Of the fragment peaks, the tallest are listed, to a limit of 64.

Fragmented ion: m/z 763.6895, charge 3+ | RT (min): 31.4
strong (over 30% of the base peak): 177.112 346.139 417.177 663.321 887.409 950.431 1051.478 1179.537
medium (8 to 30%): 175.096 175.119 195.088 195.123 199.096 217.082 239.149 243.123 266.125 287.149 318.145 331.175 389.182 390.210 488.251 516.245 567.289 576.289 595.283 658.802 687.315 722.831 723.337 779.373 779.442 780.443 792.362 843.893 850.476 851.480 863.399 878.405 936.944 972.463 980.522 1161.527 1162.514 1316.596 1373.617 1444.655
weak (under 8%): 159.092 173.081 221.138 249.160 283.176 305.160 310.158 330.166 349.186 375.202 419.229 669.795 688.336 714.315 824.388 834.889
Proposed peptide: [Gln->pyro-Glu]-QAYAVSELAGHQTSAESWGTGR 99%
Mods: cyclisation to pyroglutamate on the N-terminus
Chemical formula: C98H145N29O35
Error: +0.4 ppm
Intensity explained: 75%
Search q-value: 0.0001
Observed mass: 2288.047 Da
Residues whose order the peaks leave open: Q1-Y3, G19-G21
Peaks accounted for:
ion	m/z
b_3	346.139
b_4	417.177
y_17++	887.409
y_10	1051.478
y_11	1179.537
y_9	950.431
y_6	663.321
y_4	390.210
y_18++	936.944
a_3	318.145
y_8	863.399
b_5	516.245
y_13	1373.617
y_15++	779.373
y_14++ isotope	723.337
y_7	792.362
y_17-H2O++	878.405
y_13++	687.315
y_5	576.289
y_12++	658.802
a_4	389.182
y_14++	722.831
y_11-NH3	1162.514
internal-GH	195.088
y_16++	843.893
internal-HQ	266.125
a_5	488.251
y_14	1444.655
y_12	1316.596
y_1	175.119
internal-SE	217.082
y_11-H2O	1161.527
y_19++	972.463
internal-SEL	330.166
immonium W	159.092
b_7-H2O	714.315
y_16-H2O++	834.889

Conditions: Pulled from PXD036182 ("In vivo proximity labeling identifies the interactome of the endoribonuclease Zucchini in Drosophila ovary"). Sample source (organism): Drosophila melanogaster. Sample conditions: material: ovary; genotype: transgenic Zucchini-TurboID; treatment: bait: Zucchini-TurboID; extract: streptavidin-enriched biotinylated peptides. Digestion enzyme: trypsin. Acquisition: HCD on Orbitrap Eclipse.